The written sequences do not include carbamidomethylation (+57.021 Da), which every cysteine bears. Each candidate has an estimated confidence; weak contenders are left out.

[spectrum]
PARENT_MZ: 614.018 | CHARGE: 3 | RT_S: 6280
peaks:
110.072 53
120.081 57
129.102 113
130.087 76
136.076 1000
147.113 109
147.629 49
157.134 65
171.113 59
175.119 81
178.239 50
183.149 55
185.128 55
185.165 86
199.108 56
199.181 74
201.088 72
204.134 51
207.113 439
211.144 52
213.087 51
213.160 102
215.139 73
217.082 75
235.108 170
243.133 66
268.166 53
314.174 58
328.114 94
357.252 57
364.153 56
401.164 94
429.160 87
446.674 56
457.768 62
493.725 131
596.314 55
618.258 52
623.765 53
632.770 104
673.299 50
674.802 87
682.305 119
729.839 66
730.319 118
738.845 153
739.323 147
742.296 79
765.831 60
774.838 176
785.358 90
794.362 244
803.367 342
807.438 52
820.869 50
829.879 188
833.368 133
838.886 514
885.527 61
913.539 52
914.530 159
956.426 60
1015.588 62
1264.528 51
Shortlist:
1) ILGLDKEWPMILVGAGK (90%)
Theoretical neutral mass: 1839.0328 Da
Matched intensity: 7%
Cleavages seen: 4 of 16
Precursor neutral mass: 1839.032 Da
Order taken from the database: G3-W8, P9-A15
Peak annotations:
ion	m/z
y1-H2O	129.102
y1-NH3	130.087
y1	147.113
a2	199.181
y2	204.134
y15++	807.438
y9	885.527

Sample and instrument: Species sampled: Moorella thermoacetica ATCC 39073. The sample: strain: ATCC 39073. The sample was digested using trypsin. Instrument: Orbitrap Fusion Lumos, HCD.